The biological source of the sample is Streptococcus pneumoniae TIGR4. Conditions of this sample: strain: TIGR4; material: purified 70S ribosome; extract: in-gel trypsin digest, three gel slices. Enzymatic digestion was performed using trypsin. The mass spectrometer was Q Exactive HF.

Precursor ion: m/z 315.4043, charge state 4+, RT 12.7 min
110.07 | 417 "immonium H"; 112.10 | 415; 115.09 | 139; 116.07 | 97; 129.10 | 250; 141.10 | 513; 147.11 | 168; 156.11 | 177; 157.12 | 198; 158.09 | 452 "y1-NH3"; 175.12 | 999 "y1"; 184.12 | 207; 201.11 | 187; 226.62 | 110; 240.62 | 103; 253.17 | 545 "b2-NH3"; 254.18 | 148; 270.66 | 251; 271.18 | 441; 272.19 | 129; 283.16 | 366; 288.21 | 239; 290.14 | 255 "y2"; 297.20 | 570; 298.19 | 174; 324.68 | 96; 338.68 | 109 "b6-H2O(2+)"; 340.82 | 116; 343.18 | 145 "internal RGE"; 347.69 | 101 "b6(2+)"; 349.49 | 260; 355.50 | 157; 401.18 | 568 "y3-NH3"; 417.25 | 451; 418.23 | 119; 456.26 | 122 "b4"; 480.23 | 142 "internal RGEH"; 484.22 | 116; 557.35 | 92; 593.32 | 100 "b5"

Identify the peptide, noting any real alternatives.
1. LRGEHTM(ox)QDR, secure, 99%

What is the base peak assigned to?
At m/z 175.12 the ion is y1, which denotes the last residue (R), charge 1+.

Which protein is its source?
Small ribosomal subunit protein uS7 (rpsG, Q97SQ4), residues 110 to 119.

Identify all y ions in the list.
y1 and y2.